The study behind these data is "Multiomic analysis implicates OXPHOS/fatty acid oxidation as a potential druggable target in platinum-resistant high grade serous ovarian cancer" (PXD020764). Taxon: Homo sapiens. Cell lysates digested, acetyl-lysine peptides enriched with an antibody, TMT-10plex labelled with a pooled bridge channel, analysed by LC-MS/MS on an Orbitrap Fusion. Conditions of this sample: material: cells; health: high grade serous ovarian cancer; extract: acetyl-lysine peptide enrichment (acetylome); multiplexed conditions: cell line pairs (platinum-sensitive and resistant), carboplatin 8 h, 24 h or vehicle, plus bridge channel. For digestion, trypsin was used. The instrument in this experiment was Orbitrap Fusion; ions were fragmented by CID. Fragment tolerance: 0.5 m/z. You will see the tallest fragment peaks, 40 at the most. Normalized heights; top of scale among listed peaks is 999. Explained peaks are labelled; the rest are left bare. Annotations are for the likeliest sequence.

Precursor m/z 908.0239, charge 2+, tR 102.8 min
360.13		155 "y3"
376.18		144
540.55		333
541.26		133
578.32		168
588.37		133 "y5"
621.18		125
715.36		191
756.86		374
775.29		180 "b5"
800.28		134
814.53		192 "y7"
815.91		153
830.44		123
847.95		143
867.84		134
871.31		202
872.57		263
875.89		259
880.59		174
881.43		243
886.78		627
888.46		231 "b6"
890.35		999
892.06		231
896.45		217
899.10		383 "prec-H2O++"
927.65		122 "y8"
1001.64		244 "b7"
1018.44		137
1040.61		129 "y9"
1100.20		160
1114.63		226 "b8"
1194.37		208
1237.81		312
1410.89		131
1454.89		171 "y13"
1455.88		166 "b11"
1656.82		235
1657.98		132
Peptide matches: {"[TMT6plex]-MTNAQIILLIDNAR": 0.99}
PTMs: a TMT 6/10/11-plex tag on the N-terminus
Chemical formula: C76[13C]4H140N21[15N]O23S
Precursor error: +2.5 ppm
Bond coverage: 7 of 13
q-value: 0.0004
Source protein: Keratin, type I cytoskeletal 23 (KRT23, Q9C075)
Residues: 138-151
Protein's organism: Homo sapiens
Measured neutral mass: 1814.033 Da
Residues whose order the peaks leave open: T2-Q5, I10-D11, N12-R14